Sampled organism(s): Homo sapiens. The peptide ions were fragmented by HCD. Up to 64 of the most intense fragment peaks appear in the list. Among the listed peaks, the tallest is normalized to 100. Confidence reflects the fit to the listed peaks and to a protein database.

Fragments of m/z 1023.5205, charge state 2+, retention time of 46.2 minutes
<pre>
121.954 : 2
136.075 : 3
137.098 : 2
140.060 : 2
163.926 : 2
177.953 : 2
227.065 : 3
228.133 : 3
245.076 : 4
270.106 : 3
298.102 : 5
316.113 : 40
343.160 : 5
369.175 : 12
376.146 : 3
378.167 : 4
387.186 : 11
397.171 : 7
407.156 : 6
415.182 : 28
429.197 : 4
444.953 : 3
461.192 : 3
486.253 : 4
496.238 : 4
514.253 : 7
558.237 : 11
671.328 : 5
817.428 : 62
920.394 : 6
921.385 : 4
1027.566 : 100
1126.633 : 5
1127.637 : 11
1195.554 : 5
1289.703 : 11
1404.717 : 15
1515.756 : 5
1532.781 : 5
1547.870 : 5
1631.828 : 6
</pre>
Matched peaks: 817.428 y7, 1027.566 y9, 1126.633 y10, 1289.703 y11, 1404.717 y12, 1532.781 y13, 245.076 b2, 316.113 b3, 415.182 b4, 514.253 b5, 920.394 b8, 1515.756 y13-NH3, 227.065 b2-H2O, 298.102 b3-H2O, 397.171 b4-H2O, 496.238 b5-H2O, 387.186 a4, 486.253 a5, 228.133 int(VQ), 343.160 int(VQD), 378.167 int(DYV), 407.156 int(QDY), 429.197 int(PTTE), 558.237 int(PTTEE), 136.075 imm. Y
Proposed peptide: EDAVVQDYVPIPTTEELK (almost certain)
Mods: none | Molecular formula: C91H144N20O33 | Monoisotopic mass: 2045.0205 Da | Precursor error: +2.9 ppm | Explained intensity: 84% | Backbone bonds with an ion: 9 of 17 | Residues the ladder does not order: E1-D2, P10-I11, P12-K18